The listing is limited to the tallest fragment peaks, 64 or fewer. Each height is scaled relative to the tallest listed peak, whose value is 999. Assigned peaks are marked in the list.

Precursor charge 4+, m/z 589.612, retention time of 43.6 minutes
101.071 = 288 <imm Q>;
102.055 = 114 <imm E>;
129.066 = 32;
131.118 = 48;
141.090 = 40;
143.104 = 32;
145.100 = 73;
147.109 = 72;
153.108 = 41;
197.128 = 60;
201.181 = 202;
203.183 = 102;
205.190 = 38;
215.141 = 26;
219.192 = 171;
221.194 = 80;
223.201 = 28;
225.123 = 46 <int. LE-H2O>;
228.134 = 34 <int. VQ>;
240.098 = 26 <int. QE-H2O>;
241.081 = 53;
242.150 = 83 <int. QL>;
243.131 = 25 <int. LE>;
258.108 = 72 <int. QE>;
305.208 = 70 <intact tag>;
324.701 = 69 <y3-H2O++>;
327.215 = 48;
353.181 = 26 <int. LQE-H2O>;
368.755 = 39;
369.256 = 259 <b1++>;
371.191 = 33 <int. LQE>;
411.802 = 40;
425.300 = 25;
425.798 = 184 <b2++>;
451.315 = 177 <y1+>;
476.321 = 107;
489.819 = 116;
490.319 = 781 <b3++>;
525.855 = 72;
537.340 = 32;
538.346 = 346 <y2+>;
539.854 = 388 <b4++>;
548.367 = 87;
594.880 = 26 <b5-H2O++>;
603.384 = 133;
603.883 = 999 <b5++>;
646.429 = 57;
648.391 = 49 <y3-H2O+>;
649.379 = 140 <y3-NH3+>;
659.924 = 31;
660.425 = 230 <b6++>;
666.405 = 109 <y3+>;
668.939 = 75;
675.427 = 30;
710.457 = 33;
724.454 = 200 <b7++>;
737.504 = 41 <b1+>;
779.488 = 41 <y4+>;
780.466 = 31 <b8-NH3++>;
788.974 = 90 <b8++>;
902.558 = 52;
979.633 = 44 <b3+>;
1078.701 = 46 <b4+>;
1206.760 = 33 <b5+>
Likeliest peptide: [+304.2054]-K[+304.2054]LEVQLQELQSK[+304.2054]
Certainty: confident
Mods: an iTRAQ 8-plex tag on the N-terminus, an iTRAQ 8-plex tag on K1 and an iTRAQ 8-plex tag on K12
Formula: C84[13C]21H183N26[15N]3O30
Monoisotopic mass: 2354.4301 Da
Bond coverage: 11 of 11
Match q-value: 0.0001
Order not shown by the fragments: none

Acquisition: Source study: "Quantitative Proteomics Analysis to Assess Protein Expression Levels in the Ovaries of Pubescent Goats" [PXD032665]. The sample comes from Capra hircus. Sample conditions: strain: Anhui white goat; material: ovary; itraq mix: prepubertal and pubertal ovaries. The sample was digested using trypsin. The peptides were measured on Q Exactive HF.